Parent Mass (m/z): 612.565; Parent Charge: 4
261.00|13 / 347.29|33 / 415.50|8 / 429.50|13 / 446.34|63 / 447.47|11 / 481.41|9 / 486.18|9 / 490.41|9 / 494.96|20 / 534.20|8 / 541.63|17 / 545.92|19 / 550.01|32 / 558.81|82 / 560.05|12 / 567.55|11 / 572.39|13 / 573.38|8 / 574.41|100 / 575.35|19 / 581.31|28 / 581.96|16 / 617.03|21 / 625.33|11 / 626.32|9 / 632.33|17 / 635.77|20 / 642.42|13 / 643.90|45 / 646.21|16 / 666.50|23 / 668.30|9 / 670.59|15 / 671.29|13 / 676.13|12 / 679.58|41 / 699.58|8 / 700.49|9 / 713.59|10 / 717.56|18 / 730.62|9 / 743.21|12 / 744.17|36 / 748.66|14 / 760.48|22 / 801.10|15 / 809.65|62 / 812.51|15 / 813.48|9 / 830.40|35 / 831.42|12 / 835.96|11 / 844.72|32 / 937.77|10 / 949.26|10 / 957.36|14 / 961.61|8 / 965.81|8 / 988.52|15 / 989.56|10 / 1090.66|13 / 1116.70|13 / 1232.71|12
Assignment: GFSILQAIMEAAVQNNWQVTAR [near certain]
Modified residues: none | Molecular formula: C108H171N31O32S | Calculated monoisotopic mass: 2446.2427 Da | Explained intensity: 67% | Cleavages seen: 13 of 21 | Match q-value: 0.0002 | From protein: Glutamate receptor 3 (Gria3, Q9Z2W9) | Residues: 164-185 | Taxon: Mus musculus | Measured neutral mass: 2446.231 Da | Order not shown by the fragments: G1-L5, Q6-A7, T20-R22
Fragment annotation:
| m/z | ion |
|---|---|
| 347.29 | y3 |
| 446.34 | y4 |
| 447.47 | y4 iso1 |
| 490.41 | a5 |
| 494.96 | y8(2+) |
| 558.81 | y9(2+) |
| 572.39 | b11-H2O(2+) |
| 574.41 | y5 |
| 575.35 | y5 iso1 |
| 581.31 | b11(2+) |
| 617.03 | b12(2+) |
| 643.90 | y11(2+) |
| 666.50 | b13(2+) |
| 679.58 | y12(2+) |
| 717.56 | b7 |
| 730.62 | b14(2+) |
| 744.17 | y13(2+) |
| 760.48 | y6 |
| 809.65 | y14(2+) |
| 812.51 | b8-H2O |
| 830.40 | b8 |
| 831.42 | b8 iso1 |
| 844.72 | b16(2+) |
| 937.77 | b17(2+) |
| 961.61 | b9 |
| 965.81 | y17(2+) |
| 988.52 | y8 |
| 989.56 | y8 iso1 |
| 1090.66 | b10 |
| 1116.70 | y9 |
| 1232.71 | b12 |

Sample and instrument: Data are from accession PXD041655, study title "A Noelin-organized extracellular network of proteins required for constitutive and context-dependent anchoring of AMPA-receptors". The study's record names Mus musculus and Rattus norvegicus. Sample details: method: Orbitrap Elite, nanoLC-MS/MS, CID top-10, positive; genotype: wild type; treatment: affinity purification with anti-GluA1-4 antibody mix. Digest: trypsin. Fragmented by CID. MS2 resolution: low (0.5 m/z tolerance).